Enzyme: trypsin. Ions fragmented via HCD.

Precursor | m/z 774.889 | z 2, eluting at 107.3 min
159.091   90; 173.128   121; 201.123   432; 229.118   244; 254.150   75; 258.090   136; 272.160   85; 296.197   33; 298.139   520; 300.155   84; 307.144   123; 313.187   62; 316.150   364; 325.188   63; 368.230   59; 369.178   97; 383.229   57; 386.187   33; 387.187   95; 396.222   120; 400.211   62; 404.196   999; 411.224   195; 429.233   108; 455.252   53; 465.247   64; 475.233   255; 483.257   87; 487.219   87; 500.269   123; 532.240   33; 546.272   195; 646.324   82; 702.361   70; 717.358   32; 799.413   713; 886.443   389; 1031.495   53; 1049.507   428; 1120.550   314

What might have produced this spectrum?
DLSLAYSPGVAAPC(cam)K
Posterior probability: 99%

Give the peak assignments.
307.144 y2; 404.196 y3; 475.233 y4; 546.272 y5; 702.361 y7; 799.413 y8; 400.211 y8^2; 886.443 y9; 1049.507 y10; 1120.550 y11; 229.118 b2; 316.150 b3; 429.233 b4; 500.269 b5; 386.187 y3-18; 1031.495 y10-18; 298.139 b3-18; 411.224 b4-18; 201.123 a2; 254.150 int. PGV; 258.090 int. PC(cam); 272.160 int. SLA; 325.188 int. PGVA; 396.222 int. PGVAA

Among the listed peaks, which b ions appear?
b2, b3, b4 and b5.